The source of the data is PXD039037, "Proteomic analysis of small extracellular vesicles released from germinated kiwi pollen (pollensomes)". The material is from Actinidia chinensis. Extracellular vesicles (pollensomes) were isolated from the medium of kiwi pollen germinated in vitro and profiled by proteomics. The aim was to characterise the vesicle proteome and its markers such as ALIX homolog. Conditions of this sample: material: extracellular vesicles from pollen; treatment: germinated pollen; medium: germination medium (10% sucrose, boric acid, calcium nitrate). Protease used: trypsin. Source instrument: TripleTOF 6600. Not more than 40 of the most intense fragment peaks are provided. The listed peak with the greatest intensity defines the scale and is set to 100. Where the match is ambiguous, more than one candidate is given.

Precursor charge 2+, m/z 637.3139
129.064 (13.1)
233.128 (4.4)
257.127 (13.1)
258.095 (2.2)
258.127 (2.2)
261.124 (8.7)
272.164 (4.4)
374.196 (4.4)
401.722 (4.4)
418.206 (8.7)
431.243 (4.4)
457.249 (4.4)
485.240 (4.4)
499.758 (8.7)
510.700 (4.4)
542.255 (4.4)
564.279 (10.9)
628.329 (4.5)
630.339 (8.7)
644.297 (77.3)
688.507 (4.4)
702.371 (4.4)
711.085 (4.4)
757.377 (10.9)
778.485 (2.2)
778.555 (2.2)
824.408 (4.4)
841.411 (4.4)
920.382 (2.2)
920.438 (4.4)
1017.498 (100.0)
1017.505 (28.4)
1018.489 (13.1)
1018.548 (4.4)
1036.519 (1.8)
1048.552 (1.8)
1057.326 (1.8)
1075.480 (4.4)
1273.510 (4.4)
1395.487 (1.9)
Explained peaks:
- 1017.498: y8
- 644.297: y5
- 129.064: b2
- 257.127: b3
- 564.279: y9-H2O++
- 757.377: y6
- 261.124: int. PY
- 418.206: y3
- 233.128: int. PY-CO
- 920.438: y7
Shortlist:
  GAQPYIPENER (confidence 99%)
Modified residues: none
Formula: C55H84N16O19
Precursor error: +2.7 ppm
Share of listed intensity explained: 62%
Bond coverage: 6 of 10
Precursor neutral mass: 1272.613 Da